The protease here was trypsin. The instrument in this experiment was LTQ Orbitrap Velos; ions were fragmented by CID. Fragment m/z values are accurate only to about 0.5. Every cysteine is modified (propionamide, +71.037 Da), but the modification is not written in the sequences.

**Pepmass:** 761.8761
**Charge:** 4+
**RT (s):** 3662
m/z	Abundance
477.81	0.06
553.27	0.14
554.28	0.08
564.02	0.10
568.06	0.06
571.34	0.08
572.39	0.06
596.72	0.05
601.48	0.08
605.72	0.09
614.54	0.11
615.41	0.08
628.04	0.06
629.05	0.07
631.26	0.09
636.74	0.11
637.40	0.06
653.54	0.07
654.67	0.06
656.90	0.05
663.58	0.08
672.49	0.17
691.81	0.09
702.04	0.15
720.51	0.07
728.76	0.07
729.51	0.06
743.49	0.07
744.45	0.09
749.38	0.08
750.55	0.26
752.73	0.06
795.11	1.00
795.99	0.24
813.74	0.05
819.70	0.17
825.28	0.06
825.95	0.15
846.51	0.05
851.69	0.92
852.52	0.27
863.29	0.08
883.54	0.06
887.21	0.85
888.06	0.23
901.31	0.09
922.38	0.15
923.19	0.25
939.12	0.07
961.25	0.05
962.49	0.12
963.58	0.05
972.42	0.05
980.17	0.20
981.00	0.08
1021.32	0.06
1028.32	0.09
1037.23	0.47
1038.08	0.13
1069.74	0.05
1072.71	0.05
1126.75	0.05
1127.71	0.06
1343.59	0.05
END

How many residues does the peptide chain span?
Residue count: 28.

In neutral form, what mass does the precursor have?
Taking the proton mass 1.00728 off the m/z and then multiplying by 4 gives 3043.475 Da.

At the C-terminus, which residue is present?
Lysine (K).

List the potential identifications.
ETLNIDNTANDAALADFQVSVDIDKSHK (99%)

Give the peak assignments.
{"553.27": "b5-H2O", "571.34": "b5", "614.54": "y5", "672.49": "b13^2", "691.81": "y19^3", "702.04": "y12^2", "749.38": "y21^3", "795.11": "y14^2", "851.69": "y15^2", "887.21": "y16^2", "901.31": "b8 or y25^3", "922.38": "y17^2", "972.42": "b9", "980.17": "y18^2", "1037.23": "y19^2", "1072.71": "y20^2", "1127.71": "y10", "1343.59": "b13"}

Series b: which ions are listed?
b5, b9 and b13.

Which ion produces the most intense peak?
mz=795.11; ion=y14^2; description=the last 14 residues (ADFQVSVDIDKSHK), charge 2+